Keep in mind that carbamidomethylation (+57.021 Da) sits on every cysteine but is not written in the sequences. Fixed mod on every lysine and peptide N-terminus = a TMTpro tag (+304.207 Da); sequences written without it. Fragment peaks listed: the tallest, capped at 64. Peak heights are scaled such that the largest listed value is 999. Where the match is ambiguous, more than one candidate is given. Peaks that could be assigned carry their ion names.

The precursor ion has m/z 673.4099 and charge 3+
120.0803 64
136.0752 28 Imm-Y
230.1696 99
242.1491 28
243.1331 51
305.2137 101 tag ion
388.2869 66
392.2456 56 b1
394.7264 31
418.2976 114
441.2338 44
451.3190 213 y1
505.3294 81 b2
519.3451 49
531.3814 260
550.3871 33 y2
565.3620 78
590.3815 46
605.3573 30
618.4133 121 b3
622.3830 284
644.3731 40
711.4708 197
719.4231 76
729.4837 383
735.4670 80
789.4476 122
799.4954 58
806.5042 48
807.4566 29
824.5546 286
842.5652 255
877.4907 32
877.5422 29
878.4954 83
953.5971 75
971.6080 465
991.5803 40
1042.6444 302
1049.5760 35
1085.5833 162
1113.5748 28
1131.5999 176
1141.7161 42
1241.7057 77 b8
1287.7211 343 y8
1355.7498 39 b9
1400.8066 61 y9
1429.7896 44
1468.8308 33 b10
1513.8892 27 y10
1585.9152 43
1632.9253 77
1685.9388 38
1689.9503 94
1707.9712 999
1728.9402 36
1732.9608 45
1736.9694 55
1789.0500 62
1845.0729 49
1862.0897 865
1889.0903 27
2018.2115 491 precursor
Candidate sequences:
- SLLIPYLDNLVK with a sodium ion in place of a proton (+21.982 Da) (unlocalised) (confidence 40%)
Neutral mass: 2017.208 Da

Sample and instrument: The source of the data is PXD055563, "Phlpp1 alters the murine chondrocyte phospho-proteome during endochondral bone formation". The origin of the sample is Mus musculus. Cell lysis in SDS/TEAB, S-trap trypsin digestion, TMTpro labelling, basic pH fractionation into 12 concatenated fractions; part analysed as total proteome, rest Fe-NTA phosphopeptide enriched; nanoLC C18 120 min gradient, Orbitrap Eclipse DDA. Experimental condition: material: chondrocytes; extract: total protein (unenriched); fraction: 12. Digestion: trypsin.